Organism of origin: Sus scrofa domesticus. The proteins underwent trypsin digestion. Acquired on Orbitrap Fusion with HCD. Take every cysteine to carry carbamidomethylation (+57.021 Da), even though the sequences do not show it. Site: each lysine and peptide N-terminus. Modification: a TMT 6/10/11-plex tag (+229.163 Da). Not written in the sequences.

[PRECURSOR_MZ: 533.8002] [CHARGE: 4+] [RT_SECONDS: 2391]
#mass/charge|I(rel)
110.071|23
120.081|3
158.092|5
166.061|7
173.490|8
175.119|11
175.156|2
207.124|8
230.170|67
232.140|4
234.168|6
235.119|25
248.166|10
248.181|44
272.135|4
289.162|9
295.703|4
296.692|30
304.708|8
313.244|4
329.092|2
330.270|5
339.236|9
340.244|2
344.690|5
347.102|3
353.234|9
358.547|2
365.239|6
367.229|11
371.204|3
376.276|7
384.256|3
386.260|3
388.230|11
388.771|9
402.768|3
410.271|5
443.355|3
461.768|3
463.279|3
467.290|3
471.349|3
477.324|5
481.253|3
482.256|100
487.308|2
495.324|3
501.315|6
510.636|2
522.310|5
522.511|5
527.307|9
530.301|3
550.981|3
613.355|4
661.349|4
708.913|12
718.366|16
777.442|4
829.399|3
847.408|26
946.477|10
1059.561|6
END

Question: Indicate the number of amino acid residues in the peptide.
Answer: The peptide is 15 residues long.

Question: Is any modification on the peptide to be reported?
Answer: None to report.

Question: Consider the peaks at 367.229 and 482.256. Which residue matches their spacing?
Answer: The two peaks differ by 115.027; this matches aspartate (D), residue mass 115.027.

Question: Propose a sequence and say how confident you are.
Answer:
  HDPHKLVEGCLVGGR 0.99

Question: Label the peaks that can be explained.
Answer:
Imm-H: 110.07
y(1)-NH3: 158.09
y(1): 175.12
int(PH-CO): 207.12
whole tag: 230.17
y(2): 232.14
int(PH): 235.12
y(3)-NH3: 272.14
y(3): 289.16
int(EGC-H2O): 329.09
a(1): 339.24
int(EGC): 347.10
b(5) 3+: 358.55
b(1): 367.23
y(4)-NH3: 371.20
y(4): 388.23
int(KL-CO): 443.36
int(KL): 471.35
b(2): 482.26
int(HK): 495.32
y(5): 501.32
y(13) 3+: 550.98
y(6): 661.35
y(11) 2+: 708.91
y(7): 718.37
y(12) 2+: 777.44
y(8)-H2O: 829.40
y(8): 847.41
y(9): 946.48
y(10): 1059.56

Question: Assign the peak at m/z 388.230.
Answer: m/z 388.230 represents y(4), namely the last 4 residues (VGGR), charge 1+.

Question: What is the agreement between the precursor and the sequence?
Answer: A theoretical m/z of 533.8004 puts the error at -0.4 ppm.

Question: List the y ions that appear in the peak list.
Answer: y1, y2, y3, y4, y5, y6, y7, y8, y9, y10, y11, y12 and y13.